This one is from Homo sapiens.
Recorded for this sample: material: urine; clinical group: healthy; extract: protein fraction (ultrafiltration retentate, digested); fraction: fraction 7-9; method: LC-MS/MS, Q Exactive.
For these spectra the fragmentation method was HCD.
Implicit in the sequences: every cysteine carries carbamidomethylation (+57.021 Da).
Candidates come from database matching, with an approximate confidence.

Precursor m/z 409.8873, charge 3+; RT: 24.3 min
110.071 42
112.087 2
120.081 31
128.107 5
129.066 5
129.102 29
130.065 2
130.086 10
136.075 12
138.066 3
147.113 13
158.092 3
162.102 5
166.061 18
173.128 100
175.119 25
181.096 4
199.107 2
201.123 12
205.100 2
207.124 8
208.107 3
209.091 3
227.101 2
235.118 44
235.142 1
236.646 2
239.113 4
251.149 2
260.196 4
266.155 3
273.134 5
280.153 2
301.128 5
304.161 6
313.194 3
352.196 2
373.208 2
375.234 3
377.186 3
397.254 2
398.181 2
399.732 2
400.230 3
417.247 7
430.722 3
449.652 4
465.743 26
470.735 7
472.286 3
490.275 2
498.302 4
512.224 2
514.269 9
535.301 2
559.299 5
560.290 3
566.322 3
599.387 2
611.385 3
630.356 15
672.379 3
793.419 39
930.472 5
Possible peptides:
- SLPHYNVIER, 99%
Modified residues: none
Chemical formula: C55H86N16O16
Calculated monoisotopic mass: 1226.6408 Da
Precursor mass error: -0.6 ppm
Share of listed intensity explained: 63%
Bonds covered: 7 of 9
Protein: UDP-GalNAc:beta-1,3-N-acetylgalactosaminyltransferase 1 (B3GALNT1, O75752)
Taxon: Homo sapiens
Neutral mass: 1226.640 Da
Annotation:
y1	175.119
y2	304.161
y3	417.247
y5	630.356
y6	793.419
y7	930.472
y7++	465.743
y8++	514.269
b2	201.123
y1-NH3	158.092
y4-H2O	498.302
a2	173.128
internal PH-CO	207.124
internal PH	235.118
internal HY-CO	273.134
internal HY	301.128
internal PHY	398.181
internal PHYN	512.224
H immonium	110.071
R-NH3 immonium	112.087
Y immonium	136.075